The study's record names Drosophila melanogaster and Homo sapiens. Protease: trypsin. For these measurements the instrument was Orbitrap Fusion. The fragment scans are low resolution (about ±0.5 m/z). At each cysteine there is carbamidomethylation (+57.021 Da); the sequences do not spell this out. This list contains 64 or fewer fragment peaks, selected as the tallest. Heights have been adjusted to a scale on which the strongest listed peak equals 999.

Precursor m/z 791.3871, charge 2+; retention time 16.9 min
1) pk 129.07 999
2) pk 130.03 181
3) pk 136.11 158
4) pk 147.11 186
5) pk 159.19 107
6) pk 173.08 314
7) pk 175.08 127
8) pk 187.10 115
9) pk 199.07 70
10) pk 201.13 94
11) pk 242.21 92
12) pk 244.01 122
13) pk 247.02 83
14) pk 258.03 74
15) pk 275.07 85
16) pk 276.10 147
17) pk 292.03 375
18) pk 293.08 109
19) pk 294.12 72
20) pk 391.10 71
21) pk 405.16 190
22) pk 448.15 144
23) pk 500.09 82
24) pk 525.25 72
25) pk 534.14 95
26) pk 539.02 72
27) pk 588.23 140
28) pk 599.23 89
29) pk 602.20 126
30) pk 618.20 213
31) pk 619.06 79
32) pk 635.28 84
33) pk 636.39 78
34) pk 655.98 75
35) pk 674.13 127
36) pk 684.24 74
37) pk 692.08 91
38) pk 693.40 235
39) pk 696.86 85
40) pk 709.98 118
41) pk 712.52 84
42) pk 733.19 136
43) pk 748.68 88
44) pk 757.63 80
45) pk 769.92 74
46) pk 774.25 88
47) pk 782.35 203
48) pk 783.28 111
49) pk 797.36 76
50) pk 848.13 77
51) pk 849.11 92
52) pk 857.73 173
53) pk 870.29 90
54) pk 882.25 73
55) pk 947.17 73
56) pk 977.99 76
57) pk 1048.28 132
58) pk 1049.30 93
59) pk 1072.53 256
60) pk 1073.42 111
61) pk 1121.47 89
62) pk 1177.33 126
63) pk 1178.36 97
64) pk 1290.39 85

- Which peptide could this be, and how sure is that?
  YKIETVDDGLGDEK
Certainty: 99%
Other possibilities: none found

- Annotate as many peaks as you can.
  129.07 = y1-H2O | 147.11 = y1 | 258.03 = y2-H2O | 275.07 = b2-NH3 | 276.10 = y2 | 292.03 = b2 | 391.10 = y3 | 405.16 = b3 | 448.15 = y4 | 534.14 = b4 | 618.20 = y6 or b5-NH3 | 635.28 = b5 | 709.98 = y13++ | 733.19 = y7 | 782.35 = precursor-H2O++ | 848.13 = y8 | 1048.28 = y10 | 1049.30 = y10 iso1 | 1177.33 = y11 | 1178.36 = y11 iso1 | 1290.39 = y12

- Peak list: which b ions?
  b2, b3, b4 and b5.

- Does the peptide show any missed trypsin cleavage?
  Yes, 1: after K2.

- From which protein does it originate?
  Modifier of mdg4 (mod(mdg4), Q86B87, Drosophila melanogaster), residues 159 to 172 (shared; other genes: 1).